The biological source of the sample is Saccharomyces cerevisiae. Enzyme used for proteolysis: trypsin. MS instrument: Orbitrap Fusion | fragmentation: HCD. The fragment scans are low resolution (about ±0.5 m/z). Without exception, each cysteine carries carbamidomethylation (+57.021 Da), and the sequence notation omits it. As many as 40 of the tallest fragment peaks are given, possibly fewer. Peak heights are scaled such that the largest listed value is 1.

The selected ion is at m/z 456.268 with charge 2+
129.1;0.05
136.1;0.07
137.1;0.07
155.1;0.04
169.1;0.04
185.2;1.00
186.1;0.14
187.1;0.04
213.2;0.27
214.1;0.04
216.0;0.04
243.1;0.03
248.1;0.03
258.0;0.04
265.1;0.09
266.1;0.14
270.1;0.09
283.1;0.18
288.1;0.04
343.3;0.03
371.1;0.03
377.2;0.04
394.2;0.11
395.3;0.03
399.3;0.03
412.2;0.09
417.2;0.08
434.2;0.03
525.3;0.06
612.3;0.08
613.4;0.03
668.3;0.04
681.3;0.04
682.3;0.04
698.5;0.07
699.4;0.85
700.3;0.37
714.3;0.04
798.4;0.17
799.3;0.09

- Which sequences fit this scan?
  IVSSIEQK(+8)
Probability: 99%
Competing matches: nothing close

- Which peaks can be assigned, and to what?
  137.1: y1-H2O, 155.1: y1, 185.2: a2, 213.2: b2, 265.1: y2-H2O, 266.1: y2-NH3, 283.1: y2, 394.2: y3-H2O, 412.2: y3, 525.3: y4, 612.3: y5, 613.4: y5 isotope, 681.3: y6-H2O, 682.3: y6-NH3, 699.4: y6, 700.3: y6 isotope, 798.4: y7, 799.3: y7 isotope